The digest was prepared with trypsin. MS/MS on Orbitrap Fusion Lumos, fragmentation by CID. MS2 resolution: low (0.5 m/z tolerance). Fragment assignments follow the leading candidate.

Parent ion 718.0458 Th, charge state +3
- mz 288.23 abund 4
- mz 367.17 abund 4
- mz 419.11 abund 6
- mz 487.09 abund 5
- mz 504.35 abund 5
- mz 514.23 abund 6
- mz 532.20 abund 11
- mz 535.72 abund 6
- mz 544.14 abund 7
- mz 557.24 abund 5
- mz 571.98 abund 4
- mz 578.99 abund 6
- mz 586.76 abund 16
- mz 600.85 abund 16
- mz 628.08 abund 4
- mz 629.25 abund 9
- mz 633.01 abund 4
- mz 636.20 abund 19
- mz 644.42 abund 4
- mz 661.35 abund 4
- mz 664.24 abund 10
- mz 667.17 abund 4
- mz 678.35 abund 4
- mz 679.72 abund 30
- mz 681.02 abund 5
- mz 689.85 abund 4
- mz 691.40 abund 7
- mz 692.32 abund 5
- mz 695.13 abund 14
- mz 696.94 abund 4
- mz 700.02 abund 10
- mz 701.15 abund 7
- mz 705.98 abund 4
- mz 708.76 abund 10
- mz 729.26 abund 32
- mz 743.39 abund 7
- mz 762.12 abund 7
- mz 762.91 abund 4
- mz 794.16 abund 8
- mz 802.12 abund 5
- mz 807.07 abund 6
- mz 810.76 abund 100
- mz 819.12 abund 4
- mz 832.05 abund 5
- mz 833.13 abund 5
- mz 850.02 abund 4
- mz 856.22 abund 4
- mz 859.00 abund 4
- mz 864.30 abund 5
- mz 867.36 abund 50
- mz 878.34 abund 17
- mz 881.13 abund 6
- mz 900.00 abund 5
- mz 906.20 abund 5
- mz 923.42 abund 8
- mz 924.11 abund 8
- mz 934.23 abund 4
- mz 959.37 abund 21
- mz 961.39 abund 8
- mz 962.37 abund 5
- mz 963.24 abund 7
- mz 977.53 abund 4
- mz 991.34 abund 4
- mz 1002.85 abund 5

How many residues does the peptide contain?
It has 20 residues.

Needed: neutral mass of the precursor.
2151.116 Da, the result of (m/z minus 1.00728) times 3.

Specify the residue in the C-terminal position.
K, lysine.

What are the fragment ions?
mz,ion
629.25,y6
544.14,y10^2+
600.85,y11^2+ +I
636.20,y12^2+ +A
679.72,y13^2+ +S
729.26,y14^2+ +V
867.36,y16^2+ +LY
959.37,y18^2+ +AL
419.11,b4
532.20,y5 or b5
810.76,y15^2+ or b15^2+

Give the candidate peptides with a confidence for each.
FSALLYVSAINGMRPADAQK
Chance of being right: 99%
Other contenders: none

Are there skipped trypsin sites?
The peptide contains none.

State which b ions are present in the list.
b4.

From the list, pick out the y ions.
y6, y10, y11, y12, y13, y14, y16 and y18.